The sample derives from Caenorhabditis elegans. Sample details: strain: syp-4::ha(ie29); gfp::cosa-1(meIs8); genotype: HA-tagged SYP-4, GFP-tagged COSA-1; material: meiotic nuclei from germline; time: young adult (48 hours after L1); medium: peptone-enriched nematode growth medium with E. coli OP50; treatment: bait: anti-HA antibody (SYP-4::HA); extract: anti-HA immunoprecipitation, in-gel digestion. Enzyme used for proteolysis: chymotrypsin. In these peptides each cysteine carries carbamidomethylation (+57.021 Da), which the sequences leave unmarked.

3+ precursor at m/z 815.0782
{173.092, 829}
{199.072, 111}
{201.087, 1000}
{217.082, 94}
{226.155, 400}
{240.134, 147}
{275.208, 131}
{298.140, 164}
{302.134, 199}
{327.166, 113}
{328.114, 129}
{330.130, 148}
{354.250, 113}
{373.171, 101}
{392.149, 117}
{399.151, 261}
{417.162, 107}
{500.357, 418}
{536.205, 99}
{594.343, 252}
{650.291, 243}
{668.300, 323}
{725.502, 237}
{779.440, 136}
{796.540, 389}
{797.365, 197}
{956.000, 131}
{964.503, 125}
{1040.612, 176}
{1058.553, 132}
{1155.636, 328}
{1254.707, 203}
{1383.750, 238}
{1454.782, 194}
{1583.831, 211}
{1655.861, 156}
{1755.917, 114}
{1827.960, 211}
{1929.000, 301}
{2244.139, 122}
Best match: AEESVTATAEAEVDEDAPKPKKK, 99%
Formula: C103H171N27O41; Theoretical neutral mass: 2442.2126 Da; Mass error: +0.1 ppm; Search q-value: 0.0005; Source protein: Nucleolar protein 56 (nol-56, Q21276); Protein positions: 456-478; Neutral mass: 2442.213 Da; Peptide ends: one end was not made by the enzyme; Stretches of unproven order: A1-E2, T6-A7, T8-A9, E15-D16, P18-K19, P20-K21
Fragment assignments:
{173.092, 829} a2
{199.072, 111} int ES-H2O
{201.087, 1000} b2
{217.082, 94} int ES
{226.155, 400} int PK
{240.134, 147} unassigned
{275.208, 131} y2
{298.140, 164} unassigned
{302.134, 199} a3
{327.166, 113} unassigned
{328.114, 129} unassigned
{330.130, 148} b3
{354.250, 113} int KPK
{373.171, 101} int ATAE
{392.149, 117} unassigned
{399.151, 261} b4-H2O
{417.162, 107} b4
{500.357, 418} y4
{536.205, 99} unassigned
{594.343, 252} unassigned
{650.291, 243} unassigned
{668.300, 323} unassigned
{725.502, 237} y6
{779.440, 136} unassigned
{796.540, 389} y7
{797.365, 197} unassigned
{956.000, 131} unassigned
{964.503, 125} y18++
{1040.612, 176} y9
{1058.553, 132} unassigned
{1155.636, 328} y10
{1254.707, 203} y11
{1383.750, 238} y12
{1454.782, 194} y13
{1583.831, 211} y14
{1655.861, 156} unassigned
{1755.917, 114} y16
{1827.960, 211} unassigned
{1929.000, 301} unassigned
{2244.139, 122} unassigned